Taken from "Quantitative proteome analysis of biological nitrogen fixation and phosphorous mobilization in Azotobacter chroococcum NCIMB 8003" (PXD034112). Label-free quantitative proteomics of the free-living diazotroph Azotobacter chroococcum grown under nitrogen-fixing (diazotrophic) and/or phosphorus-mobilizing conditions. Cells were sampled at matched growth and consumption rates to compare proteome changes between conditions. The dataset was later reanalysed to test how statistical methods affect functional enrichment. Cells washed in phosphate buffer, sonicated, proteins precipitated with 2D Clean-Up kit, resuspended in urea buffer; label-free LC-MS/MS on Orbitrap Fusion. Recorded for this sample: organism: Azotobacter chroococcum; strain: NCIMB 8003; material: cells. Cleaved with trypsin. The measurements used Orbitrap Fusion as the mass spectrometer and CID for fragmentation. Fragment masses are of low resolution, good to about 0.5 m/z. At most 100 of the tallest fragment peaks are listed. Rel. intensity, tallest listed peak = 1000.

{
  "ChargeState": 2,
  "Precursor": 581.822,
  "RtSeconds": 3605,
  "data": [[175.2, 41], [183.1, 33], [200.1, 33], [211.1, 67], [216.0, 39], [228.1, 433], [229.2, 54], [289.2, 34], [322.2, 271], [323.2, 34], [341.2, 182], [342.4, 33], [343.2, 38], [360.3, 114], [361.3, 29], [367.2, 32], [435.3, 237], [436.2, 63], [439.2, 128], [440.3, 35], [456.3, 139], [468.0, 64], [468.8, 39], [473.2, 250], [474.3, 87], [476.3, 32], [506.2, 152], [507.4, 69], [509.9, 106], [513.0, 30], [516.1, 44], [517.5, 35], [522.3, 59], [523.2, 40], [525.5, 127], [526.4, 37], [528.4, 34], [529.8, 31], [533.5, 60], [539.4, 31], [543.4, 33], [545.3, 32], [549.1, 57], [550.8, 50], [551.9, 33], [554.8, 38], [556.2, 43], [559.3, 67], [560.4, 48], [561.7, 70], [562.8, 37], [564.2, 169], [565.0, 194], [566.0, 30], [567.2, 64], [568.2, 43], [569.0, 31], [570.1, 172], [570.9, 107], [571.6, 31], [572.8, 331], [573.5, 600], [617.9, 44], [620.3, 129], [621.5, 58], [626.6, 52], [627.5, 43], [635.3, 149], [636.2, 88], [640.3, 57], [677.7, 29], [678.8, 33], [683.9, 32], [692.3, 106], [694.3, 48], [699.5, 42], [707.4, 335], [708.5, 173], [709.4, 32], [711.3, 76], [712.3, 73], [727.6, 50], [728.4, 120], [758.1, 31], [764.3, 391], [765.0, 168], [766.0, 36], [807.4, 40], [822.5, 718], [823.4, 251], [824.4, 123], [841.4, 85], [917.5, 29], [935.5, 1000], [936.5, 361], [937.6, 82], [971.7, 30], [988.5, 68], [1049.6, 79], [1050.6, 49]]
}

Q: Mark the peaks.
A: y1 +R (175.2), y2 +F (322.2), y3 +L (435.3), y5 +NA (620.3), y6 +S (707.4), y7 +D (822.5), y8 +L (935.5), y9 +N (1049.6), y9^2 (525.5), b2 +IN (228.1), b3 +L (341.2), b4 +D (456.3), b5 +S (543.4), b7 +NA (728.4), b8 +L (841.4), b9 +F (988.5), y8-H2O (917.5), b2-NH3 (211.1), b4-NH3 (439.2), b6-NH3 (640.3), b7-NH3 (711.3), a2 (200.1), precursor-H2O^2 (572.8), y3 13C (436.2), b4-NH3 13C (440.3), y5 13C (621.5), y6 13C (708.5), y8 13C (936.5), y9 13C (1050.6)

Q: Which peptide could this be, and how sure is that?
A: INLDSNALFR
Estimated confidence: 0.99
Other possibilities: -